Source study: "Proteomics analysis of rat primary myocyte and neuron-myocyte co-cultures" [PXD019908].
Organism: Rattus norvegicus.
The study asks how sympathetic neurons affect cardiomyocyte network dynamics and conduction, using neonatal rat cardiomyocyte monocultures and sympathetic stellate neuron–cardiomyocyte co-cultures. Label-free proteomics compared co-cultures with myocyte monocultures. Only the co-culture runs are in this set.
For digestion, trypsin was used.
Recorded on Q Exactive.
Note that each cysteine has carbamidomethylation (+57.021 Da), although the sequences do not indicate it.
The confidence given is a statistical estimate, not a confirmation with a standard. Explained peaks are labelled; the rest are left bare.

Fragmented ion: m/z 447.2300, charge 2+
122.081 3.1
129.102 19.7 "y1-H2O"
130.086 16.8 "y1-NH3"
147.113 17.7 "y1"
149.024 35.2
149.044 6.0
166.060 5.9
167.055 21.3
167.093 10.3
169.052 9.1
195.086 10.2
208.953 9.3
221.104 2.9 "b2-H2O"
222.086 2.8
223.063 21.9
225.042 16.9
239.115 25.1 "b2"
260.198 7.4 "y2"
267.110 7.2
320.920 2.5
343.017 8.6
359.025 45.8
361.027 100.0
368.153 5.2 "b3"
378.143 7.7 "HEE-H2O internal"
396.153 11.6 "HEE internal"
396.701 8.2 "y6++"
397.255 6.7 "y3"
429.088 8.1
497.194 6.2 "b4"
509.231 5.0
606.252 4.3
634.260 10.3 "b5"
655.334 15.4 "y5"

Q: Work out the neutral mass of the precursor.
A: 892.445 Da, obtained as 2 × (m/z − 1.00728).

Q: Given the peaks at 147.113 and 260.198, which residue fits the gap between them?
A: Gap of 113.085 observed, consistent with residue mass 113.084 for leucine or isoleucine (L/I).

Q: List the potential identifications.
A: THEEHLK
P(correct): 99%

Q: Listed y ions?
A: y1, y2, y3, y5 and y6.